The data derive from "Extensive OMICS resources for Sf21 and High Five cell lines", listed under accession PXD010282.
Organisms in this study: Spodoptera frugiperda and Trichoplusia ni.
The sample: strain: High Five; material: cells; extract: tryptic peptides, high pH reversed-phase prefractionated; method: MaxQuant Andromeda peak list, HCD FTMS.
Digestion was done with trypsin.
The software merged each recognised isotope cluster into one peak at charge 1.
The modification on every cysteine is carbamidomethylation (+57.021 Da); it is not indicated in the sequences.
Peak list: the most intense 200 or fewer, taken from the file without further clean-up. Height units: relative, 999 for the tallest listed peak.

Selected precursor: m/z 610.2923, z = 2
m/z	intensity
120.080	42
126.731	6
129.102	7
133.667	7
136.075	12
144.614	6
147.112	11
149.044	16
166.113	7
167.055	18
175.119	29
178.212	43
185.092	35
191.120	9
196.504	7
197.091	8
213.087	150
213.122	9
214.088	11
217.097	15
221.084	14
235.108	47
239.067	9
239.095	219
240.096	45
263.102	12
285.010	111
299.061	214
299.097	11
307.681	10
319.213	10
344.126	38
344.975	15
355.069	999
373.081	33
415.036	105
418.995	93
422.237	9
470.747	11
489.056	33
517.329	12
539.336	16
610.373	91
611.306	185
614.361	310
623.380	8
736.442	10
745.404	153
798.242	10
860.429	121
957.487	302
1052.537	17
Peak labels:
y1 +R 175.119
y5 614.361
y5^2 307.681
y6 +M 745.404
y7 +D 860.429
y8 +P 957.487
b2 +FD 263.102
a2 235.108
int PDM 344.126
imm F 120.080
Matches:
  FDPDMPQTIR, 99%
Calculated monoisotopic mass: 1218.5703 Da | Precursor error: -0.2 ppm | Matched intensity: 29% | Backbone bonds with an ion: 5 of 9